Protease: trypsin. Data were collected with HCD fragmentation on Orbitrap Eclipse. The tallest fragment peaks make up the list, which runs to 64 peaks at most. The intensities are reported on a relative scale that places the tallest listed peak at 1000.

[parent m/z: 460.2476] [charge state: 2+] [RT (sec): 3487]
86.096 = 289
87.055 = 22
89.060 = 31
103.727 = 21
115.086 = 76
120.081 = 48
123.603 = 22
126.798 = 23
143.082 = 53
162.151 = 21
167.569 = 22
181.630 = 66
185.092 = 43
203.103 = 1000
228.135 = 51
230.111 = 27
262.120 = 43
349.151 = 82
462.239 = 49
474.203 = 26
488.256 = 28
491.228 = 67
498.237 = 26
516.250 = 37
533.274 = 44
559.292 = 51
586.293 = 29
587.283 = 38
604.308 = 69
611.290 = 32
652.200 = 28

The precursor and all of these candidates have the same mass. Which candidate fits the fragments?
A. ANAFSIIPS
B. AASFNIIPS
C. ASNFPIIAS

Option B: AASFNIIPS. Match counts for b and y ions: 3 for A, 5 for B and 0 for C.

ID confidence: secure
Peaks accounted for: 203.103 y_2, 143.082 b_2, 230.111 b_3, 491.228 b_5, 604.308 b_6, 185.092 y_2-H2O, 474.203 b_5-NH3, 586.293 b_6-H2O, 587.283 b_6-NH3, 115.086 a_2, 228.135 NI internal, 262.120 FN internal, 349.151 SFN internal, 86.096 immonium L/I, 87.055 immonium N, 120.081 immonium F